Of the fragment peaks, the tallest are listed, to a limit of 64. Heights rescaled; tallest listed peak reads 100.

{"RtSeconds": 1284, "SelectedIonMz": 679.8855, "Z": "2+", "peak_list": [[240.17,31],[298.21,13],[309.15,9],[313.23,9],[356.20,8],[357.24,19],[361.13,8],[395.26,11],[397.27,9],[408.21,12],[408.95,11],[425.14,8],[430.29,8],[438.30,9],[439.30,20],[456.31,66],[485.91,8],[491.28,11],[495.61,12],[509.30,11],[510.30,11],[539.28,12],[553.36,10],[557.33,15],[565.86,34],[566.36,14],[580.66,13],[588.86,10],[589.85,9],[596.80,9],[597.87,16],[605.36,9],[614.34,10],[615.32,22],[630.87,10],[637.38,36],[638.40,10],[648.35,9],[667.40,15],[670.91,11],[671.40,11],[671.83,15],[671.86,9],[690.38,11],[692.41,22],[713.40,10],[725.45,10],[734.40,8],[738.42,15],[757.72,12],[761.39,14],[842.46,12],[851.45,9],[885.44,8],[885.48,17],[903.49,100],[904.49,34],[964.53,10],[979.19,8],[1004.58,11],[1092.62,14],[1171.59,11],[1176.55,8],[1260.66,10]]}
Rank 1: VEKVPNPSLKTF 99%
Monoisotopic mass: 1357.7606 Da | Matched intensity: 43% | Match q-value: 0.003 | From protein: Mapk-regulated corepressor-interacting protein 1 (MCRIP1, C9JLW8)
Peak identities: b3 357.24, y3 395.26, b4-H2O 438.30, b4-NH3 439.30, b4 456.31, y4-NH3 491.28, b5 553.36, y10 2+ 565.86, b6 667.40, p-H2O 2+ 670.91, y6 692.41, b8 851.45, y8-H2O 885.48, y8 903.49, y8 iso1 904.49, b9 964.53, b10 1092.62

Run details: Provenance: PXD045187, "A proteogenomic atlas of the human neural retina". The sample comes from Homo sapiens. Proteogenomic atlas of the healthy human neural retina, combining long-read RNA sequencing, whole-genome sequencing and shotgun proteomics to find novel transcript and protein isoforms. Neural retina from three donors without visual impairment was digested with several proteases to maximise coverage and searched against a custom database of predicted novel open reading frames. Sample conditions: material: neural retina; clinical group: healthy (no visual impairment). Protease used: chymotrypsin. The mass spectrometer used for acquisition was timsTOF Pro 2. Fragments were measured at unit resolution, so match them within 0.5 m/z.